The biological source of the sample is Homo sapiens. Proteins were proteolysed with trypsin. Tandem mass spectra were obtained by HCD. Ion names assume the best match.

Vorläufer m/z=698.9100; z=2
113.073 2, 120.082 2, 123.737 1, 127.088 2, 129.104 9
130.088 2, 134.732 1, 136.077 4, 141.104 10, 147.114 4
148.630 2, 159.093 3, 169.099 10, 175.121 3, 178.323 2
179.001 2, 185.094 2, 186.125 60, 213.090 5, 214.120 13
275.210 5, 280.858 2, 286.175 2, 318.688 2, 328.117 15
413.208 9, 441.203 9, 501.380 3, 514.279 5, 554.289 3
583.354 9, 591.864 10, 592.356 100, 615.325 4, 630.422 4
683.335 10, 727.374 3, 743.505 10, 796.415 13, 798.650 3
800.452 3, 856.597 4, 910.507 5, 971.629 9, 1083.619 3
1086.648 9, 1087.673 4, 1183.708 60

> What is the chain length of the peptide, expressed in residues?
12 residues long.

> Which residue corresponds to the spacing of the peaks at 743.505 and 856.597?
Between the peaks lies a gap of 113.092, matching leucine or isoleucine (L/I), for which the residue mass is 113.084.

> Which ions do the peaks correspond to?
y(1)-H2O (129.104) | y(1)-NH3 (130.088) | y(1) (147.114) | internal PD-CO (185.094) | a(2) (186.125) | internal PD (213.090) | b(2) (214.120) | y(2) (275.210) | internal PDD (328.117) | internal PDDI (441.203) | y(4) (501.380) | internal PDDIL (554.289) | y(10)-H2O^2 (583.354) | y(10)^2 (592.356) | y(5) (630.422) | internal PDDILQ[Deamidated] (683.335) | y(6) (743.505) | y(7) (856.597) | y(8) (971.629) | y(9) (1086.648) | y(10) (1183.708)

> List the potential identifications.
NVPDDILQ[Deamidated]LLKK
Certainty: 99%

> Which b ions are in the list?
b2.